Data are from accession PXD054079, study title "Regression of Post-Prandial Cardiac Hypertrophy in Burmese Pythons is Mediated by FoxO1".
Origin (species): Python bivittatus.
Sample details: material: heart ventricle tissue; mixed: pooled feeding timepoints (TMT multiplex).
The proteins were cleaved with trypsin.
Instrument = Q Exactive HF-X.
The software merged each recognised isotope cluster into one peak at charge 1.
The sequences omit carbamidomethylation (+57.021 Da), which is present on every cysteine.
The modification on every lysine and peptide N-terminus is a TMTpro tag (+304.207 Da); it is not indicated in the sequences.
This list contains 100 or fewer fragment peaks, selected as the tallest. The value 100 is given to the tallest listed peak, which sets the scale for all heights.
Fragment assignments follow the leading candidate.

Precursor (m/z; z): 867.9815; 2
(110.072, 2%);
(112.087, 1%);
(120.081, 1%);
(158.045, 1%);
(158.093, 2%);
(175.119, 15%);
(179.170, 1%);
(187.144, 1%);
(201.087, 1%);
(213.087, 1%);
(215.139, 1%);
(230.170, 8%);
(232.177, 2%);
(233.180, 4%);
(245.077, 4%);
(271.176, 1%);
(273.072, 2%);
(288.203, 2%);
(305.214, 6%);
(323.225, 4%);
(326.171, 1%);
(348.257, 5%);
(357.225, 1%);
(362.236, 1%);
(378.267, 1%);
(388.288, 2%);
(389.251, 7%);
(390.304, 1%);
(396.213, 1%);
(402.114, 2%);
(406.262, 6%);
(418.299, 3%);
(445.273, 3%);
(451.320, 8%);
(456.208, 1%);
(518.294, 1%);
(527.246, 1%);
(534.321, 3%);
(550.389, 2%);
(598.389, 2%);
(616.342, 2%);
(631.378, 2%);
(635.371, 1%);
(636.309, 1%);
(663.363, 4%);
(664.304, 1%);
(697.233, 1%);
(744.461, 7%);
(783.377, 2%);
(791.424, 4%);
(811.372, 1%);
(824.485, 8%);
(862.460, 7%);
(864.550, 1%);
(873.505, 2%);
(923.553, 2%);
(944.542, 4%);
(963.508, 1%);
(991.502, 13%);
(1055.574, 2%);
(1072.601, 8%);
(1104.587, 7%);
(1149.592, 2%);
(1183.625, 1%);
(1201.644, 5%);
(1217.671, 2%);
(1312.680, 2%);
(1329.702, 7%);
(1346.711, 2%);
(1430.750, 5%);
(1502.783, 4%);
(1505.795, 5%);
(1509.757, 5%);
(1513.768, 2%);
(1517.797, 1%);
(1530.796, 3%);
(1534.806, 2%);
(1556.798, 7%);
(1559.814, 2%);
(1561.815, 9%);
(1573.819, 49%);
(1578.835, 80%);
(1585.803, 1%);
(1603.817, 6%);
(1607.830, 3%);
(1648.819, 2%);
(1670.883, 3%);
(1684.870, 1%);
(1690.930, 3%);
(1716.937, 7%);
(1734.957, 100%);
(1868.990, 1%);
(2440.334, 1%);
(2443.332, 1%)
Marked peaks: 175.119 -> y1 | 288.203 -> y2 | 389.251 -> y3 | 518.294 -> y4 | 631.378 -> y5 | 744.461 -> y6 | 873.505 -> y7 | 944.542 -> y8 | 1072.601 -> y9 | 1201.644 -> y10 | 1329.702 -> y11 | 406.262 -> b1 | 534.321 -> b2 | 663.363 -> b3 | 791.424 -> b4 | 862.460 -> b5 | 991.502 -> b6 | 1104.587 -> b7 | 1217.671 -> b8 | 1346.711 -> b9 | 158.093 -> y1-NH3 | 271.176 -> y2-NH3 | 1055.574 -> y9-NH3 | 1183.625 -> y10-H2O | 1312.680 -> y11-NH3 | 378.267 -> a1 | 635.371 -> a3 | 963.508 -> a6 | 1734.957 -> prec | 112.087 -> Imm-R-NH3 | 305.214 -> cleaved tag
Possible peptides:
#1 TQEQAEILETLR (very strong, 99%)
Chemical formula: C68[13C]7H128N18[15N]2O26 | Intensity explained: 44% | Bond coverage: 11 of 11 | Protein: Huntingtin-interacting protein 1 (HIP1, A0A9F5IUA7) | Position in protein: 547-558 | Protein's organism: Python bivittatus | Observed mass: 1733.948 Da